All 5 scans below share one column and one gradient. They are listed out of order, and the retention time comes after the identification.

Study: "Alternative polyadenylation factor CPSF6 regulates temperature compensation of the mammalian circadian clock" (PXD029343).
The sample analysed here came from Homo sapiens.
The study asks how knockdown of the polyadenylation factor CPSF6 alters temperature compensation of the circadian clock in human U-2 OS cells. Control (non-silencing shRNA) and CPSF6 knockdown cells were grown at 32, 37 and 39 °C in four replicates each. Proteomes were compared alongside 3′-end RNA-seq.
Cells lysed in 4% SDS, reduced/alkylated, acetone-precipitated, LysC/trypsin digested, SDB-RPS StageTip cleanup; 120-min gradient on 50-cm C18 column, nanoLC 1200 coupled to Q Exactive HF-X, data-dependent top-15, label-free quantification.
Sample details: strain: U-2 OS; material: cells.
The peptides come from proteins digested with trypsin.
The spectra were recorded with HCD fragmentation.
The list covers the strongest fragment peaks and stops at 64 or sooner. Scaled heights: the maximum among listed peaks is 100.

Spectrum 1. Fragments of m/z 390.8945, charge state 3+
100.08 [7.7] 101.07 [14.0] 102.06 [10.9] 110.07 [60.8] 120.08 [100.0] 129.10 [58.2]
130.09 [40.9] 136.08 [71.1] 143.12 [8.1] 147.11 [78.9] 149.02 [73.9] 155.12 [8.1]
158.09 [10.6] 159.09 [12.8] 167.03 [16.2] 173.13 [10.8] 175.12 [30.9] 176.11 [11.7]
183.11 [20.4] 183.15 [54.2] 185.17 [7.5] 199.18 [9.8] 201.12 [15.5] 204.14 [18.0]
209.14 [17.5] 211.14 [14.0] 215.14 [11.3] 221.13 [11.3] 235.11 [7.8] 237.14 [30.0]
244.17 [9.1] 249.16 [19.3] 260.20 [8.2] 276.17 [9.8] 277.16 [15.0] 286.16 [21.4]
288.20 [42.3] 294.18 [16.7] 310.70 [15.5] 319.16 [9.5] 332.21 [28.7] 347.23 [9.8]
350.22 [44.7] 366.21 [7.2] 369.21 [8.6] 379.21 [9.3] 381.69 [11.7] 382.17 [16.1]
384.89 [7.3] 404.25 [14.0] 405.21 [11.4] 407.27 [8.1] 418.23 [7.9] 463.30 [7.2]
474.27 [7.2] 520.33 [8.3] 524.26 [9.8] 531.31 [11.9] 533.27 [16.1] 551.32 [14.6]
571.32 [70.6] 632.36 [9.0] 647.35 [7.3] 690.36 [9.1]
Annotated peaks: 147.11 (y1 +K), 294.18 (y2 +F), 237.14 (b2 +HV), 350.22 (b3 +I), 463.30 (b4 +L), 520.33 (b5 +G), 129.10 (y1-H2O), 130.09 (y1-NH3), 277.16 (y2-NH3), 405.21 (y3-NH3), 533.27 (y4-NH3), 690.36 (y6-H2O), 332.21 (b3-H2O), 366.21 (b7-H2O 2+), 209.14 (a2), 384.89 (prec-H2O 3+), 101.07 (Imm-Q), 110.07 (Imm-H), 120.08 (Imm-F)
Leading candidate: HVILGTQQFK
Probability: 99%
Recorded at 35.6 min

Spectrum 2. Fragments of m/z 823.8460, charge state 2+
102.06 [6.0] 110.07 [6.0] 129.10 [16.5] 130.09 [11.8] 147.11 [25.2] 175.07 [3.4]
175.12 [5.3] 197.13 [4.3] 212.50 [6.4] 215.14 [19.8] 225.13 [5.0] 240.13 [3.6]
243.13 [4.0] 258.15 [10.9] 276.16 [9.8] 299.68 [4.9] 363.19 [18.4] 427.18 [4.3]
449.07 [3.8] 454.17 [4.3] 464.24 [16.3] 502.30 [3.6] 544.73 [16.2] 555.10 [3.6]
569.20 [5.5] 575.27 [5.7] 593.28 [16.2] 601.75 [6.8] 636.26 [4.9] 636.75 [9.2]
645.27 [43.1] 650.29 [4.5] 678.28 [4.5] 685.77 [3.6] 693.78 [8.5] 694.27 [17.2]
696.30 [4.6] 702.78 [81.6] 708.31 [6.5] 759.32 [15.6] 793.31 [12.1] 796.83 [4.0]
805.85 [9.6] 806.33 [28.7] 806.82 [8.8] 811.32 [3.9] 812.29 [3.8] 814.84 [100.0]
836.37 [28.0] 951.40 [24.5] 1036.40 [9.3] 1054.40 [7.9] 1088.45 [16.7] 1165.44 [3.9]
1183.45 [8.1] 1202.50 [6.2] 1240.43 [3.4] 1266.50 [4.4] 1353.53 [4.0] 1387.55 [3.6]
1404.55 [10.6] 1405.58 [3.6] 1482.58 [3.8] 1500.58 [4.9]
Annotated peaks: 147.11 (y1 +K), 276.16 (y2 +E), 363.19 (y3 +S), 464.24 (y4 +T), 593.28 (y5 +E), 708.31 (y6 +D), 836.37 (y8 +GA), 951.40 (y9 +D), 1088.45 (y10 +H), 544.73 (y10 2+), 1202.50 (y11 +N), 601.75 (y11 2+), 645.27 (y12 2+ +S), 1404.55 (y13 +N[+0.9840]), 702.78 (y13 2+), 759.32 (y14 2+ +L), 243.13 (b2 +EL), 696.30 (b6), 811.32 (b7 +D), 1054.40 (b10 +GAD), 1183.45 (b11 +E), 1500.58 (b14 +TSE), 129.10 (y1-H2O), 130.09 (y1-NH3), 258.15 (y2-H2O), 575.27 (y5-H2O), 636.26 (y12-H2O 2+), 636.75 (y12-NH3 2+), 1387.55 (y13-NH3), 693.78 (y13-H2O 2+), 694.27 (y13-NH3 2+), 225.13 (b2-H2O), 427.18 (b4-H2O), 678.28 (b6-H2O), 793.31 (b7-H2O), 1036.40 (b10-H2O), 1165.44 (b11-H2O), 1266.50 (b12-H2O), 1353.53 (b13-H2O), 1482.58 (b14-H2O), 102.06 (a1), 215.14 (a2), 814.84 (prec-H2O 2+), 454.17 (int N[+0.9840]SNH), 110.07 (Imm-H)
Leading candidate: ELN[+0.9840]SNHDGADETSEK
Probability: 99%
Recorded at 11.1 min

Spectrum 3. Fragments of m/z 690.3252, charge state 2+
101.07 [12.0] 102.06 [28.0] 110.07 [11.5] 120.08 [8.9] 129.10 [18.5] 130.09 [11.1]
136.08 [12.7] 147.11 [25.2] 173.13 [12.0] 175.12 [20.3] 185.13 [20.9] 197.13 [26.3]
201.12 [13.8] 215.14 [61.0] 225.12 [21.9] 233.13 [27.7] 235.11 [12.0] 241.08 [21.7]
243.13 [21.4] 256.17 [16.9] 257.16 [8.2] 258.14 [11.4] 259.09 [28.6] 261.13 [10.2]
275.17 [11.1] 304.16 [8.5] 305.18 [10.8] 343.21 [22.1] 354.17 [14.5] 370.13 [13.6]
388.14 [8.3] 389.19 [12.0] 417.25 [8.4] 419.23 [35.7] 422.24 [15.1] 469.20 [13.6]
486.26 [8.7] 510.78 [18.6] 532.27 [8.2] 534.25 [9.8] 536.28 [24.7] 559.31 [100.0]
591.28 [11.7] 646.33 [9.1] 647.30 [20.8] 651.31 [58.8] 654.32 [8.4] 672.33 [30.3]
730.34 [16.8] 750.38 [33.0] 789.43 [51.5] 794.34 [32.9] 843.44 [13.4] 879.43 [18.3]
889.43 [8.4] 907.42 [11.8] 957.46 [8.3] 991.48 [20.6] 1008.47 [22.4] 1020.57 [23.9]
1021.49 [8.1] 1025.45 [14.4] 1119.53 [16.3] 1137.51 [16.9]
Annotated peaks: 147.11 (y1 +K), 275.17 (y2 +Q), 422.24 (y3 +F), 536.28 (y4 +N), 651.31 (y5 +N[+0.9840]), 750.38 (y6 +V), 879.43 (y7 +E), 1008.47 (y8 +E), 1137.51 (y9 +E), 243.13 (b2 +EL), 129.10 (y1-H2O), 130.09 (y1-NH3), 257.16 (y2-H2O), 258.14 (y2-NH3), 225.12 (b2-H2O), 354.17 (b3-H2O), 102.06 (a1), 215.14 (a2), 370.13 (int EEE-H2O), 388.14 (int EEE), 101.07 (Imm-Q), 120.08 (Imm-F)
Leading candidate: ELEEEVN[+0.9840]NFQK
Probability: 95%
Recorded at 39.0 min

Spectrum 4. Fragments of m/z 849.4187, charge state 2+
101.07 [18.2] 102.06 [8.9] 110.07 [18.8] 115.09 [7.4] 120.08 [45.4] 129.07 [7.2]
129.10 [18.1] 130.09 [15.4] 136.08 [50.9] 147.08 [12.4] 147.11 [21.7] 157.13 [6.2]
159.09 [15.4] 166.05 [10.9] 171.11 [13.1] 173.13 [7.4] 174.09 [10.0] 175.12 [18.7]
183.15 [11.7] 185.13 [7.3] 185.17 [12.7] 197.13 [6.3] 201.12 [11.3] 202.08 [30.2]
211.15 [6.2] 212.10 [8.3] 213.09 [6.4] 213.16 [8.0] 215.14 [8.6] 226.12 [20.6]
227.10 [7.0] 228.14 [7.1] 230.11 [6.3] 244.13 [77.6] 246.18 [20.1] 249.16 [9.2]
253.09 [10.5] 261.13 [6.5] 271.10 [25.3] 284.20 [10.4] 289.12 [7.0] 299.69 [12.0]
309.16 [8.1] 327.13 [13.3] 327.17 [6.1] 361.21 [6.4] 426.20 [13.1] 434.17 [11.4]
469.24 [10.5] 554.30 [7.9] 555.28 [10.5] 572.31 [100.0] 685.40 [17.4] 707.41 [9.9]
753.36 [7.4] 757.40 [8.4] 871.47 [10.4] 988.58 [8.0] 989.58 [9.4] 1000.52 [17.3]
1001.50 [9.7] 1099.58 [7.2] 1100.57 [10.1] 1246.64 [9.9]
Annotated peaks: 147.11 (y1 +K), 246.18 (y2 +V), 361.21 (y3 +N[+0.9840]), 572.31 (y5 +PN), 685.40 (y6 +I), 871.47 (y7 +W), 1000.52 (y8 +E), 1099.58 (y9 +V), 1246.64 (y10 +F), 202.08 (b2 +NS), 289.12 (b3 +S), 129.10 (y1-H2O), 130.09 (y1-NH3), 555.28 (y5-NH3), 271.10 (b3-H2O), 434.17 (b4-H2O), 174.09 (a2), 183.15 (int IP-CO), 211.15 (int IP), 212.10 (int PN), 327.13 (int PNN[+0.9840]), 426.20 (int PNN[+0.9840]V), 102.06 (Imm-E), 120.08 (Imm-F), 136.08 (Imm-Y), 159.09 (Imm-W)
Leading candidate: NSSYFVEWIPNN[+0.9840]VK
Probability: 95%
Recorded at 88.3 min

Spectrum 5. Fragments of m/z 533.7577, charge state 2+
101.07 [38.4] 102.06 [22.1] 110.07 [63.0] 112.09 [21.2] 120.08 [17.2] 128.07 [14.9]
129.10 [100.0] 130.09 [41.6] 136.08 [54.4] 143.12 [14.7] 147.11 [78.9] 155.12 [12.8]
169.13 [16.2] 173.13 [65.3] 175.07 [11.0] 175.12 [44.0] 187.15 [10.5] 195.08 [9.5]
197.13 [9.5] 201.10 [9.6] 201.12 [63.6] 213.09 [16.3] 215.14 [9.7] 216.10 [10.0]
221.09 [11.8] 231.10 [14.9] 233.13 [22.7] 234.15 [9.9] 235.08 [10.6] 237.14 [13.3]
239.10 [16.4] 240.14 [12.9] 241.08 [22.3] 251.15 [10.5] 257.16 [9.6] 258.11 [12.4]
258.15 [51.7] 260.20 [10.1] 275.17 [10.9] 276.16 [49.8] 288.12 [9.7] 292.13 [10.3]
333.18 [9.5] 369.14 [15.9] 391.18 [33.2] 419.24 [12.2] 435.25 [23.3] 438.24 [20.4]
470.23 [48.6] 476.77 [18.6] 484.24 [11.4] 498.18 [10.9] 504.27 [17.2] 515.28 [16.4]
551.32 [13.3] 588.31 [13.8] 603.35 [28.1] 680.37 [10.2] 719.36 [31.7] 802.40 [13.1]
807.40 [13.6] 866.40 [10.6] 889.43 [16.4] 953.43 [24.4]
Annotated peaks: 147.11 (y1 +K), 276.16 (y2 +E), 391.18 (y3 +N[+0.9840]), 504.27 (y4 +L), 719.36 (y6 +SQ), 866.40 (y7 +M[+15.9949]), 953.43 (y8 +S), 201.12 (b2 +LS), 129.10 (y1-H2O), 130.09 (y1-NH3), 258.15 (y2-H2O), 802.40 (y7-CH4SO), 889.43 (y8-CH4SO), 173.13 (a2), 101.07 (Imm-Q), 102.06 (Imm-E)
Leading candidate: LSM[+15.9949]SQLN[+0.9840]EK
Probability: 99%
Recorded at 17.2 min